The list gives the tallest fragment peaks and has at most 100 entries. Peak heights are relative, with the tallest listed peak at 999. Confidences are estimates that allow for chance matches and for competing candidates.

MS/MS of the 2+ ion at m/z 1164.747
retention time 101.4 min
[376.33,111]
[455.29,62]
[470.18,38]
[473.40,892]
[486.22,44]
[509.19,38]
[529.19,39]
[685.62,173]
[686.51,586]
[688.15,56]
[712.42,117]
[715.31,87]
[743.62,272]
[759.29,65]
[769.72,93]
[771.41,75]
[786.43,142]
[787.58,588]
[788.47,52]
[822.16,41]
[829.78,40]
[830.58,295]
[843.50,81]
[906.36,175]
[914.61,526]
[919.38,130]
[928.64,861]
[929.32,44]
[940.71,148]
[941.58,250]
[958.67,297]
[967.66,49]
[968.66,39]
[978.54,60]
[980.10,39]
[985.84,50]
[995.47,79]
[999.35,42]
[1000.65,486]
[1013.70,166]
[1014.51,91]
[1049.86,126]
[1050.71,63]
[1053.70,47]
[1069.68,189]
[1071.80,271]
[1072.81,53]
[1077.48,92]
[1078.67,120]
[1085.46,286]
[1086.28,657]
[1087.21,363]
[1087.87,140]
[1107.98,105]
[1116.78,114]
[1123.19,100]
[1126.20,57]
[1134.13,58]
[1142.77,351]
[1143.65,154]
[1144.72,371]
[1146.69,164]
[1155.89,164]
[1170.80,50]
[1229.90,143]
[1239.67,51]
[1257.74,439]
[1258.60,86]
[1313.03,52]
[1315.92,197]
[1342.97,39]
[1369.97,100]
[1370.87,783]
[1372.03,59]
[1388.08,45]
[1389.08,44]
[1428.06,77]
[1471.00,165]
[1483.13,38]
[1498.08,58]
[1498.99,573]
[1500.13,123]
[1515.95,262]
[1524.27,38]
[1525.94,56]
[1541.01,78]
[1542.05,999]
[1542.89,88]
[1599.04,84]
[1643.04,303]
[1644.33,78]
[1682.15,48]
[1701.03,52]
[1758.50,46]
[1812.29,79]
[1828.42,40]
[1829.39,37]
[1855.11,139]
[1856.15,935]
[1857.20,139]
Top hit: (+229.16)-VK(+229.16)TPEMIIQK(+229.16)PK(+229.16), 0.99
Modified residues: a TMT 6/10/11-plex tag on the N-terminus, a TMT 6/10/11-plex tag on K2, a TMT 6/10/11-plex tag on K10 and a TMT 6/10/11-plex tag on K12
Elemental formula: C96[13C]16H194N20[15N]4O25S
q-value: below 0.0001
Ions assigned: 376.33: y1; 473.40: y2; 830.58: y3; 958.67: y4; 1071.80: y5; 1315.92: y7; 1542.05: y9; 771.41: y9++; 1643.04: y10; 822.16: y10++; 1000.65: y11++; 686.51: b2; 787.58: b3; 1013.70: b5; 1144.72: b6; 1257.74: b7; 1370.87: b8; 1498.99: b9; 1856.15: b10; 928.64: b10++; 455.29: y2-H2O; 940.71: y4-H2O; 941.58: y4-NH3; 1053.70: y5-H2O; 1342.97: a8; 1155.89: precursor-H2O++; 788.47: b3 M+1; 1014.51: b5 M+1; 1072.81: y5 M+1; 1258.60: b7 M+1; 1372.03: b8 M+1; 1500.13: b9 M+1; 1542.89: y9 M+1; 1857.20: b10 M+1

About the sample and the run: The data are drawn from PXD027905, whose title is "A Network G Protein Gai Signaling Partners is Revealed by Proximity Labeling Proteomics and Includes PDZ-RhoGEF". This sample is of Homo sapiens origin. Proteins were proteolysed with trypsin. Precursors were fragmented using CID; instrument: Orbitrap Fusion. Fragment masses are of low resolution, good to about 0.5 m/z.